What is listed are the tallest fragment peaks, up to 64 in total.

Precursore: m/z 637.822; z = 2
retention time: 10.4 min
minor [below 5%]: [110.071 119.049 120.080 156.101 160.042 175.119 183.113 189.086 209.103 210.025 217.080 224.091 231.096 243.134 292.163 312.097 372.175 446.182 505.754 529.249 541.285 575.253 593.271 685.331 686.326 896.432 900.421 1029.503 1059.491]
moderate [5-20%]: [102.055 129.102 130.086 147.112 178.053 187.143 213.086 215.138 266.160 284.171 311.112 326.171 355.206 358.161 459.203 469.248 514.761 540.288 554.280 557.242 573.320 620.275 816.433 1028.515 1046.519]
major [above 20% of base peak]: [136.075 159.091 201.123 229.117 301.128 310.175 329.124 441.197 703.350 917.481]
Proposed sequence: DIETIYANAHK, 0.99
PTMs: none
Calculated mass: 1273.6303 Da
Matched intensity: 68%
Backbone bonds with an ion: 9 of 10
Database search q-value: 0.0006
Protein match: Large ribosomal subunit protein uL18 (rpl5, Q54XX3)
Residues: 235-245
Observed mass: 1273.629 Da
Order taken from the database: D1-I2
Fragment annotation:
  201.12 a2+
  703.35 y6+
  229.12 b2+
  136.08 Y immonium
  441.20 b4-H2O+
  917.48 y8+
  1046.52 y9+
  147.11 y1+
  129.10 y1-H2O+
  816.43 y7+
  540.29 y5+
  284.17 y2+
  213.09 int. ET-H2O
  358.16 b3+
  187.14 int. TI-CO
  459.20 b4+
  1028.52 y9-H2O+
  469.25 y4+
  266.16 y2-H2O+
  130.09 y1-NH3+
  514.76 y9-H2O++
  102.06 E immonium
  355.21 y3+
  554.28 b5-H2O+
  215.14 int. TI
  110.07 H immonium
  1029.50 y9-NH3+
  243.13 int. IE
  686.33 y6-NH3+
  231.10 int. ET
  209.10 int. AH

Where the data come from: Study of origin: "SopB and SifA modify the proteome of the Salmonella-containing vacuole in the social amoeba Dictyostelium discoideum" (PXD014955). Species listed for the study: Dictyostelium discoideum and Salmonella enterica subsp. enterica serovar Typhimurium str. 14028S. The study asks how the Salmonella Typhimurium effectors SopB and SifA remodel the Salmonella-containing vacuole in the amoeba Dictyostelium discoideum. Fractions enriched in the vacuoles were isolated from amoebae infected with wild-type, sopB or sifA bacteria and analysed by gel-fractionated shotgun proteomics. Sample details: fraction: gel slice 1. Digested with trypsin. Instrument used: Q Exactive. Fragmentation used: HCD.